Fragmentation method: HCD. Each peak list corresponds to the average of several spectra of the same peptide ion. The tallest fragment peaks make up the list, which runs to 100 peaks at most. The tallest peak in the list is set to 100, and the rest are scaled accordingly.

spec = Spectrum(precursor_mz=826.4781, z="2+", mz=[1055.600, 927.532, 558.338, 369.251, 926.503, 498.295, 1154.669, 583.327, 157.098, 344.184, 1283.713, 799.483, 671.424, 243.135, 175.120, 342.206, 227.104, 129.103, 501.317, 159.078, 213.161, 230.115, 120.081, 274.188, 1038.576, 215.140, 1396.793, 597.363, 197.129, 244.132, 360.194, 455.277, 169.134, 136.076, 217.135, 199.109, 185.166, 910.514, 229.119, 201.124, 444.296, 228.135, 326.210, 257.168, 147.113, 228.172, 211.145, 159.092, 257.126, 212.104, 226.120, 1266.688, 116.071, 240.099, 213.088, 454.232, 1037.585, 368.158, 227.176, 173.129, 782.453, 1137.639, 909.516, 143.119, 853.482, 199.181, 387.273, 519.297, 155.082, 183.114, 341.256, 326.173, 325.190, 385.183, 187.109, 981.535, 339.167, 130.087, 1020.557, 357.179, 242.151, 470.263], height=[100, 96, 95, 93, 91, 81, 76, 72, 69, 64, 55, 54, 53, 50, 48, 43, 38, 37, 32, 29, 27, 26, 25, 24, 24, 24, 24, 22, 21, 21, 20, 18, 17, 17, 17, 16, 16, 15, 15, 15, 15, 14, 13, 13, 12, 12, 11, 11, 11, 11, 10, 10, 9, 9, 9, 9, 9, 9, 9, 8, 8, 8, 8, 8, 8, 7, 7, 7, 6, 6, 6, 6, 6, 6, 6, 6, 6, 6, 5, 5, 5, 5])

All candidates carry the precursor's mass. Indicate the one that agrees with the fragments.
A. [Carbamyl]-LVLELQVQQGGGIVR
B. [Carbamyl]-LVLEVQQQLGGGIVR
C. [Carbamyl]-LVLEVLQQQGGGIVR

B.

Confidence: 0.99
Labelled peaks:
| m/z | ion |
|---|---|
| 175.12 | y1+ +R |
| 274.19 | y2+ +V |
| 387.27 | y3+ +I |
| 444.30 | y4+ +G |
| 501.32 | y5+ +G |
| 558.34 | y6+ +G |
| 671.42 | y7+ +L |
| 799.48 | y8+ +Q |
| 1055.60 | y10+ +QQ |
| 1154.67 | y11+ +V |
| 1283.71 | y12+ +E |
| 1396.79 | y13+ +L |
| 157.10 | b1+ +[Carbamyl]-L |
| 369.25 | b3+ +VL |
| 498.30 | b4+ +E |
| 597.36 | b5+ +V |
| 853.48 | b7+ +QQ |
| 981.54 | b8+ +Q |
| 782.45 | y8-NH3+ |
| 910.51 | y9-NH3+ |
| 1038.58 | y10-NH3+ |
| 1137.64 | y11-NH3+ |
| 1266.69 | y12-NH3+ |
| 129.10 | a1+ |
| 228.17 | a2+ |
| 341.26 | a3+ |
| 185.17 | VL-CO internal |
| 201.12 | EV-CO internal |
| 213.16 | VL internal |
| 215.14 | LE-CO internal |
| 228.14 | VQ internal |
| 229.12 | EV internal |
| 242.15 | QL internal |
| 243.14 | LE internal |
| 257.13 | QQ internal |
| 339.17 | EVQ-H2O internal |
| 342.21 | VLE internal |
| 357.18 | EVQ internal |
| 385.18 | QQQ internal |
| 470.26 | LEVQ internal |